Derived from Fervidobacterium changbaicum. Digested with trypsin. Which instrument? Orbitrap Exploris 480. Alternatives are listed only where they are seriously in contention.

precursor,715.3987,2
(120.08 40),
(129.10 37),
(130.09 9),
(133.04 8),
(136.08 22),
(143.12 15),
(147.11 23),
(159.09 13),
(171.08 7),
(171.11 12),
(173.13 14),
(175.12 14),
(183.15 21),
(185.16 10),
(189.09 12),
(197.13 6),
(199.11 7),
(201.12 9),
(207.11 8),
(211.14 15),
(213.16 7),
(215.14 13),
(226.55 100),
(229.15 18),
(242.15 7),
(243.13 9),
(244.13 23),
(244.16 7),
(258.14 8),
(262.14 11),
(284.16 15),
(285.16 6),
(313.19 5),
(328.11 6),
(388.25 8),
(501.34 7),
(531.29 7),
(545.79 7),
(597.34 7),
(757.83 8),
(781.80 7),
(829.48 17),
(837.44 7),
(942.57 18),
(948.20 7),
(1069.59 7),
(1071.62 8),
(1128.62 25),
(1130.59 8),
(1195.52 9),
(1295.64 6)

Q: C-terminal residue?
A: K = lysine.

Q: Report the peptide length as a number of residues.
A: Residues: 13.

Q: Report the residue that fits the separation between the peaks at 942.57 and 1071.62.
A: The distance between the peaks is 129.05, which fits the residue mass of glutamate (E), 129.04.

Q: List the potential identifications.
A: STIGELEAQLIQK (0.99)

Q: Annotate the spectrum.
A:
| m/z | ion |
|---|---|
| 129.10 | y1-H2O |
| 130.09 | y1-NH3 |
| 147.11 | y1 |
| 171.08 | b2-H2O |
| 189.09 | b2 |
| 258.14 | y2-NH3 |
| 284.16 | b3-H2O |
| 313.19 | int(AQL) |
| 388.25 | y3 |
| 501.34 | y4 |
| 829.48 | y7 |
| 942.57 | y8 |
| 1071.62 | y9 |
| 1128.62 | y10 |

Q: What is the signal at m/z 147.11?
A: m/z 147.11 is identified as y1, representing the last residue (K), charge 1+.

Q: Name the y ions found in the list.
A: y1, y3, y4, y7, y8, y9 and y10.

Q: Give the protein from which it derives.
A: Aminomethyltransferase (gcvT, A0ABX5QRT6), residues 7 to 19.